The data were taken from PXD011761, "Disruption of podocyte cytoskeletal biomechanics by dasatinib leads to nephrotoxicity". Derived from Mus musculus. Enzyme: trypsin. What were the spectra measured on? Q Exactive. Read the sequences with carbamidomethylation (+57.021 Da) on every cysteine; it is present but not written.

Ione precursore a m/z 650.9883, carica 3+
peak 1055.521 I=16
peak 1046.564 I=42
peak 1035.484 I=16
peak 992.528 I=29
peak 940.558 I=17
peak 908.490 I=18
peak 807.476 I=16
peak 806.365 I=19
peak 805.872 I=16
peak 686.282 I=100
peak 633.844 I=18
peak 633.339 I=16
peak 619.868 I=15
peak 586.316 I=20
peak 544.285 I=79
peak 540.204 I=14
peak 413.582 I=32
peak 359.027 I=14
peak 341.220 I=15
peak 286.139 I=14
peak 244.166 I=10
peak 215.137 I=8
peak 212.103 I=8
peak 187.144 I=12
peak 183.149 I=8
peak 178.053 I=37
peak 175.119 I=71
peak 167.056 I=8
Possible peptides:
  RQNGDDPLM(+15.99)TYRFPPK (90%)
PTMs: oxidation on M9 | Intensity explained: 30% | Bond coverage: 5 of 15 | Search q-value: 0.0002 | Protein: Prelamin-A/C (Lmna, P48678) | Organism: Mus musculus | Precursor neutral mass: 1949.943 Da | Residues whose order the peaks leave open: R1-D6, P7-L8, T10-F13, P15-K16
Marked peaks:
244.166 → y2
341.220 → y3
633.339 → y10²⁺
633.844 → y10²⁺ M+1
686.282 → b6
805.872 → b13²⁺
908.490 → y7
1055.521 → y8